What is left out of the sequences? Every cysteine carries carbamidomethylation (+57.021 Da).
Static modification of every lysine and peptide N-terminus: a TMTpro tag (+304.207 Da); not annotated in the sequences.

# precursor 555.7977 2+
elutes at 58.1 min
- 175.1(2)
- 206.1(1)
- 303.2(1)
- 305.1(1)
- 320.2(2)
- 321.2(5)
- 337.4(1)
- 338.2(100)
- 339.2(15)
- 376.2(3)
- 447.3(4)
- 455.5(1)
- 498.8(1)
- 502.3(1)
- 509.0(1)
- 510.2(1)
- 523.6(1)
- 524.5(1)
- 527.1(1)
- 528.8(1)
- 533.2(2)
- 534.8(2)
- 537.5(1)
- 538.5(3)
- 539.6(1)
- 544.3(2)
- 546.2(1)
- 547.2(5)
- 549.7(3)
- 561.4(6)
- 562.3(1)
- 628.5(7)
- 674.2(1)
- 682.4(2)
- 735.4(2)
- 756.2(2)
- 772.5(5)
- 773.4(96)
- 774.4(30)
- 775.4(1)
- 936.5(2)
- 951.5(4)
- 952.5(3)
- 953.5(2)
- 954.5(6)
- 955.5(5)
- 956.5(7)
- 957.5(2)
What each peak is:
- y2 +YR, 338.2
- b1 +A, 376.2
- b2 +A, 447.3
- b3 +N, 561.4
- b5 +PD, 773.4
- y2-NH3, 321.2
- b3 M+1, 562.3
- b5 M+1, 774.4
First choice: AANPDYR (fairly high, 95%)
Elemental formula: C42[13C]7H76N12[15N]2O15 | Calculated monoisotopic mass: 1109.5790 Da | Species: Homo sapiens | Observed mass: 1109.581 Da | Order not shown by the fragments: P4-D5, Y6-R7

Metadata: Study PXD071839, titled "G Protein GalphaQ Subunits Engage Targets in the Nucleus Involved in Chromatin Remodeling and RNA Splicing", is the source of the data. Sample source (organism): Homo sapiens. The sample: strain: HEK293A; material: cells; extract: streptavidin pulldown of biotinylated proteins; multiplexed conditions: Galphaq(Q209L)-TurboID, Galphaq(wild type)-TurboID, TurboID-CaaX control. The proteins underwent trypsin digestion. These are CID spectra acquired on Orbitrap Fusion. The fragment scans are low resolution (about ±0.5 m/z).